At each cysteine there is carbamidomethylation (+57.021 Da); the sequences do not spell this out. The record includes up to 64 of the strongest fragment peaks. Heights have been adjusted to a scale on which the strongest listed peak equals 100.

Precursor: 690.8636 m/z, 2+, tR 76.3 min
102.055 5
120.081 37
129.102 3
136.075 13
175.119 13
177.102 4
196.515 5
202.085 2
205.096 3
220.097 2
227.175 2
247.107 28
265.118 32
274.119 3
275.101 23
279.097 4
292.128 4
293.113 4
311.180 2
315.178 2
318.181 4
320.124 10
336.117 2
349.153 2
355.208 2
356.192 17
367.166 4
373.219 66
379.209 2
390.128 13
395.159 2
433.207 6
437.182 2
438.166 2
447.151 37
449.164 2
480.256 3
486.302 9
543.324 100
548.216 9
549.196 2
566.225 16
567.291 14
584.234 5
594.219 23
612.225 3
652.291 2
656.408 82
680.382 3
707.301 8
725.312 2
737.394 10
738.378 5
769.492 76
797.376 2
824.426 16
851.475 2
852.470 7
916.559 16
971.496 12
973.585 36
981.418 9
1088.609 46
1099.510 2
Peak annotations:
m/z 175.12: y1
m/z 373.22: y3
m/z 486.30: y4
m/z 543.32: y5
m/z 656.41: y6
m/z 769.49: y7
m/z 916.56: y8
m/z 973.59: y9
m/z 1088.61: y10
m/z 293.11: b2
m/z 612.23: b5
m/z 725.31: b6
m/z 355.21: y3-18
m/z 356.19: y3-17
m/z 275.10: b2-18
m/z 390.13: b3-18
m/z 447.15: b4-18
m/z 594.22: b5-18
m/z 707.30: b6-18
m/z 102.06: a1
m/z 265.12: a2
m/z 584.23: a5
m/z 177.10: int. GF-28
m/z 205.10: int. GF
m/z 227.18: int. LL
m/z 279.10: int. YD
m/z 318.18: int. GFL
m/z 320.12: int. DGF
m/z 336.12: int. YDG
m/z 433.21: int. DGFL
m/z 120.08: imm(F)
m/z 136.08: imm(Y)
Top candidate: Q[+0.9840]YDGFLLGIPTR
Certainty: 99%
Monoisotopic mass: 1379.7085 Da
Error: +3.0 ppm
Share of listed intensity explained: 79%
Bonds covered: 9 of 11
Observed mass: 1379.713 Da
Stretches of unproven order: Q1-Y2, P10-T11

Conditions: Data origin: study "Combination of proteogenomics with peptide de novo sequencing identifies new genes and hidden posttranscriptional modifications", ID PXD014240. Species: Sordaria macrospora. Recorded for this sample: strain: R19027 (wild type); genotype: wild type; genome: PRJNA391581; material: mycelium; time: 7 days; medium: BMM liquid medium; method: trypsin digestion, pH 8. Protein cleavage by trypsin.